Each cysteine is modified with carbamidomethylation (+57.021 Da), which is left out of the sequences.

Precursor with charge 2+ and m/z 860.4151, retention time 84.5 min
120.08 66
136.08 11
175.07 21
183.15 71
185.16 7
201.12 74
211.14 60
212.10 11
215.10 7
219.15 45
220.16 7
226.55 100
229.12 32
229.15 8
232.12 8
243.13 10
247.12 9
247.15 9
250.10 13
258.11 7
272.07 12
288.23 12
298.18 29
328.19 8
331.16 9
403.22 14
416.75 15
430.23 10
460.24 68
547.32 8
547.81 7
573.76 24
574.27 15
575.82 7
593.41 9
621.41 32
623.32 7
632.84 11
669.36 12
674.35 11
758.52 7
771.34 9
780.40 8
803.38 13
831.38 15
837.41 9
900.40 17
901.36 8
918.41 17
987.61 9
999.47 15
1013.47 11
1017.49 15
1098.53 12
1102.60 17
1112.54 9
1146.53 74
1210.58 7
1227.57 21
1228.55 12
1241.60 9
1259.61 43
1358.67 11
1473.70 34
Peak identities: 120.08 is immonium F, 219.15 is a2, 229.12 is y2-H2O, 247.15 is b2, 328.19 is internal-LVD, 573.76 is b10++, 803.38 is a7, 831.38 is b7, 900.40 is b8-H2O, 918.41 is b8, 999.47 is b9-H2O, 1017.49 is b9, 1146.53 is b10, 1241.60 is b11-H2O, 1259.61 is b11, 1358.67 is b12, 1473.70 is b13
Peptide matches:
#1 FVENFGHSVELVDID (almost certain, 99%)
Molecular formula: C78H114N18O26 | Theoretical neutral mass: 1718.8152 Da | Precursor mass error: +0.3 ppm | Matched intensity: 34% | Cleavages seen: 8 of 14 | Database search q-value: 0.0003 | From protein: Glutamyl-tRNA(Gln) amidotransferase subunit A (gatA, A0ABX5QSR1) | Residues: 270-284 | Taxon: Fervidobacterium changbaicum | Measured neutral mass: 1718.816 Da | Order not shown by the fragments: F1-V2, E3-H7, I14-D15

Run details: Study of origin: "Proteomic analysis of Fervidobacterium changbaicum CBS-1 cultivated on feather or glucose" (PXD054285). Species: Fervidobacterium changbaicum. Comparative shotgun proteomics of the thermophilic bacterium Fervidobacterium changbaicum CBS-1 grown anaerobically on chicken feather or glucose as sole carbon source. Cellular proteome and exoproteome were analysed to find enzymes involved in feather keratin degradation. Conditions of this sample: strain: CBS-1; genome: CP026721. Digestion: trypsin. These spectra were measured on Orbitrap Exploris 480.